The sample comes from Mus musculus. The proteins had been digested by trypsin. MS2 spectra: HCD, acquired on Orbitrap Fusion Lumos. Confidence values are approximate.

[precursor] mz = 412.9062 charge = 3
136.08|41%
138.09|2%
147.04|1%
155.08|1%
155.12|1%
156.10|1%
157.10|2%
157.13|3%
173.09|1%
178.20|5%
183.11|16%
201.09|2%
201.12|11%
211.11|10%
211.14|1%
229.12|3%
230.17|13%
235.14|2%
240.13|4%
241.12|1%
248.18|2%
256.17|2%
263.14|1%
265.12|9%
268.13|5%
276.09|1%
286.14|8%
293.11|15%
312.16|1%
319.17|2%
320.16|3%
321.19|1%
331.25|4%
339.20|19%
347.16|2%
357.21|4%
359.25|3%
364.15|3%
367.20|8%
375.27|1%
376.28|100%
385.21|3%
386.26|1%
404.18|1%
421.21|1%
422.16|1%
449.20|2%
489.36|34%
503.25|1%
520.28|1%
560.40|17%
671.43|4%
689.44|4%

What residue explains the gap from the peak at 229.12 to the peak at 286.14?
The gap equals 57.02 and corresponds to glycine (G), which has a residue mass of 57.02.

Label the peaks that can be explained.
imm. Y 136.08, internal VG 157.10, internal EA-CO 173.09, internal EA 201.09, a2 201.12, b2-H2O 211.11, b2 229.12, whole tag 230.17, internal VY-CO 235.14, internal VGV 256.17, internal VY 263.14, internal YE-CO 265.12, b3-H2O 268.13, b3 286.14, internal YE 293.11, internal GVY 320.16, a4 357.21, y1-NH3 359.25, internal YEA 364.15, b4-H2O 367.20, y1 376.28, b4 385.21, internal GVYE 449.20, y2 489.36, y3 560.40, y4-H2O 671.43, y4 689.44

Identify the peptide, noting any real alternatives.
1. EVGVYEALK[+229.1629] (confidence 99%)

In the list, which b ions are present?
b2, b3 and b4.

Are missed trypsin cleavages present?
Missed sites: 0.

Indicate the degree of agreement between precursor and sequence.
Computed m/z 412.9061, giving +0.3 ppm error.

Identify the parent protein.
Malate dehydrogenase, cytoplasmic (Mdh1, P14152), residues 206 to 214.